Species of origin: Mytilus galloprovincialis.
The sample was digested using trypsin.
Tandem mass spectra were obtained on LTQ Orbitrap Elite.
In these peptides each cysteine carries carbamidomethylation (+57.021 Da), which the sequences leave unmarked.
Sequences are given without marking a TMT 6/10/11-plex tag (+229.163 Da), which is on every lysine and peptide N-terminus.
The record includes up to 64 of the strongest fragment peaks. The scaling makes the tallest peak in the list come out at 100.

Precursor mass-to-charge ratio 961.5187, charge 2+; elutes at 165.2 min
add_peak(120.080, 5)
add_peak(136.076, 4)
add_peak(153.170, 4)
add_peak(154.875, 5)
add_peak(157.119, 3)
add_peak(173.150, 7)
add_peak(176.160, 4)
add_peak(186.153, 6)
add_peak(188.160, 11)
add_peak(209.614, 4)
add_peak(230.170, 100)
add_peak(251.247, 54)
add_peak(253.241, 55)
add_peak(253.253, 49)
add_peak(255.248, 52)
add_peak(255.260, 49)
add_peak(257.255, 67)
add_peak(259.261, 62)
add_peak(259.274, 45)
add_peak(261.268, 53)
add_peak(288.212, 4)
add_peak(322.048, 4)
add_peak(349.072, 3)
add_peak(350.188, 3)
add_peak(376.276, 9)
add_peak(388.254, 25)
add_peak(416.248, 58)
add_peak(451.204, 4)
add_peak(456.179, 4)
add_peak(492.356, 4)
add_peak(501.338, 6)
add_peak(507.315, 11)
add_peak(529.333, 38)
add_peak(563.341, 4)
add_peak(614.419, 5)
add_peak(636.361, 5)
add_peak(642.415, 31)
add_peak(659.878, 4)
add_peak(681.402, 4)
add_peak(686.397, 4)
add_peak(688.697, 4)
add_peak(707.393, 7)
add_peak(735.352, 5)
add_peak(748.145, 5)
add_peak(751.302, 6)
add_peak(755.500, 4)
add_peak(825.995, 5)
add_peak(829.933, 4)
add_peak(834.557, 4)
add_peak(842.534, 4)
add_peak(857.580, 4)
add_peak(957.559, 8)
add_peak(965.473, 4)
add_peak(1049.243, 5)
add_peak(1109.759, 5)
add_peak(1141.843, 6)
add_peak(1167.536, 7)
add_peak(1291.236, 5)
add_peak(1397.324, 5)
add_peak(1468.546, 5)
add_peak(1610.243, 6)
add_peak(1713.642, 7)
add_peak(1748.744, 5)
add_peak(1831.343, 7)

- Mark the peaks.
  376.276: y1+; 507.315: y2+; 636.361: y3+; 707.393: y4+; 965.473: y6+; 1167.536: y8+; 416.248: b1+; 529.333: b2+; 642.415: b3+; 755.500: b4+; 842.534: b5+; 957.559: b6+; 388.254: a1+; 501.338: a2+; 614.419: a3+; 230.170: tag ion

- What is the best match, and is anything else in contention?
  {"WLLLSDEEAEMK": "99%"}